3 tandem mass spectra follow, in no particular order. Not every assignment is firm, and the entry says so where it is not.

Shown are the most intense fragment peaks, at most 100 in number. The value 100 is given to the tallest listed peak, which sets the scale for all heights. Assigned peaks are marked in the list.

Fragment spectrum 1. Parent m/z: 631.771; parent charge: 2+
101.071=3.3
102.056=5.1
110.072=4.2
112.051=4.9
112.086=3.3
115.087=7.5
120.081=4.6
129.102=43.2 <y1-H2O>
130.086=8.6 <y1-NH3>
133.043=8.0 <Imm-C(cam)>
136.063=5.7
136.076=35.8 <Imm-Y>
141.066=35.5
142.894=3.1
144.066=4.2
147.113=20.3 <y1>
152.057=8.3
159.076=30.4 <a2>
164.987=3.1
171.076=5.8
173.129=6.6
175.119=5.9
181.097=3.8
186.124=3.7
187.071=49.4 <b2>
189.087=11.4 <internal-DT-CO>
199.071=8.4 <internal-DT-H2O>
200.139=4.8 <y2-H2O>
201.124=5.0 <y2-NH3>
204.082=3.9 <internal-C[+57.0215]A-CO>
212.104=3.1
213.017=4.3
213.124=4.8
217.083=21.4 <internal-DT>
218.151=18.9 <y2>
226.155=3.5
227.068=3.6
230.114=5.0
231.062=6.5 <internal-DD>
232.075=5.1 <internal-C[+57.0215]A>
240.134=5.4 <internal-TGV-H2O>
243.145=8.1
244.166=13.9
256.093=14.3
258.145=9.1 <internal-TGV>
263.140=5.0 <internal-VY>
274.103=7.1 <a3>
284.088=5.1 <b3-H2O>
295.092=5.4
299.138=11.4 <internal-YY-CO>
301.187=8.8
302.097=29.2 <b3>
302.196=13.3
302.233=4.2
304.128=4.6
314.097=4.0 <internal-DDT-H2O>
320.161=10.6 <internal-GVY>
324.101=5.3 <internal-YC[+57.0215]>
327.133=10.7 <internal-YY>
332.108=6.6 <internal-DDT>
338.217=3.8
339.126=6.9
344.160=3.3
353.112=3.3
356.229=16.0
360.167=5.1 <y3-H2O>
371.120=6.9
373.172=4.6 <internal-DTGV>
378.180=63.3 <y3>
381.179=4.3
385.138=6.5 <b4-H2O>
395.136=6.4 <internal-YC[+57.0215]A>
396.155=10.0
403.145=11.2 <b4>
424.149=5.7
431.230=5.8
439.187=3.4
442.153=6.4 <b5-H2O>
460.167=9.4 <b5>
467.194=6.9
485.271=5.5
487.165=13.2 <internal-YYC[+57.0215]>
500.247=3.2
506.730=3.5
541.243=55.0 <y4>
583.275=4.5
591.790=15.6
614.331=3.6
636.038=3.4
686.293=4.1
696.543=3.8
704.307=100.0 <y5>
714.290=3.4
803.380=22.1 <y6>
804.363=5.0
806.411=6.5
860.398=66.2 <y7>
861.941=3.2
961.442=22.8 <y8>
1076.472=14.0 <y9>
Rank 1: ADDTGVYYC[+57.0215]AK, probability 75%

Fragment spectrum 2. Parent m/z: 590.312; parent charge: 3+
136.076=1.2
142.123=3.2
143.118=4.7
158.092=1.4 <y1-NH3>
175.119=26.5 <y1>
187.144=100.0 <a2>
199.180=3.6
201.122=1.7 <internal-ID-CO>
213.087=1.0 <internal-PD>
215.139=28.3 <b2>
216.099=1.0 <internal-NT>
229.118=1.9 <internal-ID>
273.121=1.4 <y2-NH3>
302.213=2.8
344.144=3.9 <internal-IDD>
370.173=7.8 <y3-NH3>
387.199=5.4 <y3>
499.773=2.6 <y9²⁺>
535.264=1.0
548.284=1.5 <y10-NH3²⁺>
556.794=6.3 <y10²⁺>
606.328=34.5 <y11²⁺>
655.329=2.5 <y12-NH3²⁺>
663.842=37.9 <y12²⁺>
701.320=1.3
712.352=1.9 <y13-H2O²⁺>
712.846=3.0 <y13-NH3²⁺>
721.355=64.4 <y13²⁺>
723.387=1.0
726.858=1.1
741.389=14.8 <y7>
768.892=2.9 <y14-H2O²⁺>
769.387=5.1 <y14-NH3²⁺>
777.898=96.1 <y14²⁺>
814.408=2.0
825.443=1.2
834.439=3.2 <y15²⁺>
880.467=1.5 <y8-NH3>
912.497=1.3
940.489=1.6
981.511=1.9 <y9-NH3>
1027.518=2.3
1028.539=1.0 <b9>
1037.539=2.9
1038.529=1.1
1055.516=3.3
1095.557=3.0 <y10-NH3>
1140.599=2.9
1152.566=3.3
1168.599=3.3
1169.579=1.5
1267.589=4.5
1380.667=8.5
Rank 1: TLIDDVNTRPSGIPDR, probability 75%

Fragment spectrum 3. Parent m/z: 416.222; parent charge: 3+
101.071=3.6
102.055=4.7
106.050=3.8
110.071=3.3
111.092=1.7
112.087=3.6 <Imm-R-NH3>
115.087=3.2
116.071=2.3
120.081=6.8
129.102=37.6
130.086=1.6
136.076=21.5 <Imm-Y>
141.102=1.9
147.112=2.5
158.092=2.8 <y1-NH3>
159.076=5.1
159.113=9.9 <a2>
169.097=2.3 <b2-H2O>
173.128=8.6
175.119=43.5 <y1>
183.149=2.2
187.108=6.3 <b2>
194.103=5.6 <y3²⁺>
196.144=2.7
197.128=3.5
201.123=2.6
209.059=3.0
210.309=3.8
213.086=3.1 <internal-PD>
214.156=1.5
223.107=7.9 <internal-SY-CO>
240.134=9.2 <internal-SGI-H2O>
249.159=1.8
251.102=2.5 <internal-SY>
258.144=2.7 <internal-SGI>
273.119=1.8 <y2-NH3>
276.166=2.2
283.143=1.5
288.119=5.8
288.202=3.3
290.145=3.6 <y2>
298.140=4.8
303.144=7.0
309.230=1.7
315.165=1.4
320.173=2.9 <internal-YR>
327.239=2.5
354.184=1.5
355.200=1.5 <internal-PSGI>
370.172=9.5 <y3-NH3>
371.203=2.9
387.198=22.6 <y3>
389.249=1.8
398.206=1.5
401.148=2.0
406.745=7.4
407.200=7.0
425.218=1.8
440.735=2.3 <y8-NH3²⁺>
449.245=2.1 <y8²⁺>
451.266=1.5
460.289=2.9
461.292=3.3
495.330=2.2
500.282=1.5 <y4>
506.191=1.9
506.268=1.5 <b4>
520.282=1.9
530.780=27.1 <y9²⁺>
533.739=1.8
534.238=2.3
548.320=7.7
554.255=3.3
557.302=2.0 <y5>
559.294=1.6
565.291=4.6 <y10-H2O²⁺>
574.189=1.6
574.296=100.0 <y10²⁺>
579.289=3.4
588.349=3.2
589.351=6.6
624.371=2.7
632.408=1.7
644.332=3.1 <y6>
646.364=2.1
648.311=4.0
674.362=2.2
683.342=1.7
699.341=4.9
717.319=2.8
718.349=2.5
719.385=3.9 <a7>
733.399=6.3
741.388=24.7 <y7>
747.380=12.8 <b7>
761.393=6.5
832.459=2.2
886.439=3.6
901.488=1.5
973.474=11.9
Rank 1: VSYRPSGIPDR, probability 75%

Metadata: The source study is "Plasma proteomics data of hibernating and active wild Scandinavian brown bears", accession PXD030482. Species: Ursus arctos arctos. Plasma proteomics of wild subadult Scandinavian brown bears sampled during hibernation (winter) and in the active state (summer). Paired winter and summer samples from the same bears allow identification of proteins linked to hibernation physiology. Recorded for this sample: material: blood plasma (EDTA); extract: 50K MWCO filter permeate. Protease used: trypsin. Note that the data were acquired on Q Exactive HF with HCD fragmentation.